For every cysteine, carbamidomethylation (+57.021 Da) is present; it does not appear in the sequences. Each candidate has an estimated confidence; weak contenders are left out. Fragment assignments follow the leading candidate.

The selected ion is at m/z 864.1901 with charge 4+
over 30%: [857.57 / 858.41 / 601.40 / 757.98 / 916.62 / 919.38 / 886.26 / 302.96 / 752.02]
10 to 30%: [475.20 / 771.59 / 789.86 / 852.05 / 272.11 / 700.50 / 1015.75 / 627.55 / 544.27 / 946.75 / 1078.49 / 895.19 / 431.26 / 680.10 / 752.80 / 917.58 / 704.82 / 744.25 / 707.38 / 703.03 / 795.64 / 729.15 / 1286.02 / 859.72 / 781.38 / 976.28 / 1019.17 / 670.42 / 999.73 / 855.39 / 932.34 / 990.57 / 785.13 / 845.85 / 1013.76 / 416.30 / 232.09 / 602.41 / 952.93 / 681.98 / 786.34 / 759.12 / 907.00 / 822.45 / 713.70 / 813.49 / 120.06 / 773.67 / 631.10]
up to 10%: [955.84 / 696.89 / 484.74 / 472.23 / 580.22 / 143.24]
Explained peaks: 431.26 -> y4+, 544.27 -> y5+ +L, 601.40 -> y6+ +G, 700.50 -> y7+ +V, 771.59 -> y8+ +A, 999.73 -> y10+ +DI, 1013.76 -> y29+++, 232.09 -> b2+ +CA, 302.96 -> b3+ +A, 416.30 -> b4+ +L, 857.57 -> b16++, 886.26 -> b17++ +G, 1019.17 -> b19++ +EH, 757.98 -> b21+++ +FS, 795.64 -> b22+++ +I, 1286.02 -> b24++ +AD, 895.19 -> y26+++ or b25+++, 859.72 -> prec-H2O++++, 120.06 -> imm(F), 602.41 -> y6+ isotope
Sequences that fit:
1. CAALLDQHLADTPHVAGEHFSIADIAVGLAANR | 0.99
Mods: only the fixed ones
Elemental formula: C150H237N45O47S
Monoisotopic mass: 3452.7259 Da
Precursor mass error: +1.6 ppm
Protein match: Glutathione S-transferase (BK022_08235, A0A1S1P248)
Position in protein: 126-158
Order taken from the database: C1-A2, L5-A16, E18-H19, F20-S21, A30-R33

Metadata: The sample analysed here came from Methylorubrum extorquens PA1. Recorded for this sample: strain: PA1; material: bacterial cells. Enzymatic digestion was performed using trypsin. Recorded with HCD fragmentation (instrument: Orbitrap Fusion). MS2 resolution: low (0.5 m/z tolerance).